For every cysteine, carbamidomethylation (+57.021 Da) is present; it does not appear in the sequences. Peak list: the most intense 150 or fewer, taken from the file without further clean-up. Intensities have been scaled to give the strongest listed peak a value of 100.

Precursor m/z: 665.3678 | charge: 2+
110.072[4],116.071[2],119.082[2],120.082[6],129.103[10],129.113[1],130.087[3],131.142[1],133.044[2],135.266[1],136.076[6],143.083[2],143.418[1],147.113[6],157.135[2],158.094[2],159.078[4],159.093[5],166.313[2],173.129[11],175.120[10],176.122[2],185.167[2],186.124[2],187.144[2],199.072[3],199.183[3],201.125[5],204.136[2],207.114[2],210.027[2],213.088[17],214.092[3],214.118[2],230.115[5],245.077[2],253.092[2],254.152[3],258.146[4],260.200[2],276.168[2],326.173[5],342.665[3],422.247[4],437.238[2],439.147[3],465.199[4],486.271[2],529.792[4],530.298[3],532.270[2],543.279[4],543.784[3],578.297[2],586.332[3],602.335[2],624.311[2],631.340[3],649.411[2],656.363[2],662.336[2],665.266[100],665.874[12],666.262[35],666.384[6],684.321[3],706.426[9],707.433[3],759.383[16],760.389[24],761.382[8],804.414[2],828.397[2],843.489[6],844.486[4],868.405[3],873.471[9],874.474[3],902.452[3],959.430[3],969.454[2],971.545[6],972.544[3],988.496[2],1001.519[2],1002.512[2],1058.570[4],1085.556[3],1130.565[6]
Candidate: GTLSGAHGFLITR (high)
PTMs: none
Elemental formula: C59H96N18O17
Theoretical neutral mass: 1328.7201 Da
Mass error: +0.7 ppm
Cleavages seen: 9 of 12
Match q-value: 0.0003
Protein match: Collagen alpha-5(IV) chain isoform X1 (col4a5, A0AC58FXL4)
Organism: Danio rerio
Peptide ends: one end was not made by the enzyme
Residues the ladder does not order: G1-T2, G5-A6
Peaks accounted for:
- y1+, 175.120
- y6+, 706.426
- F immonium, 120.082
- y7+, 843.489
- y9+, 971.545
- int. LSG, 258.146
- H immonium, 110.072
- y10+, 1058.570
- y7++, 422.247
- y10++, 529.792
- b2+, 159.078
- y7+ M+1, 844.486
- y9+ M+1, 972.544
- y11++, 586.332
- y6+ M+1, 707.433
- y10++ M+1, 530.298
- b3-H2O+, 254.152
- y2+, 276.168
- prec-H2O++, 656.363
- b9+, 828.397
- y9++, 486.271
- y1+ M+1, 176.122
- b7+, 624.311
- y5+, 649.411
- y1-NH3+, 158.094
- R immonium, 129.113

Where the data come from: The sample was taken from Danio rerio. The sample: material: gastrointestinal tract. Proteolysis: trypsin. Acquisition: HCD on Q Exactive HF.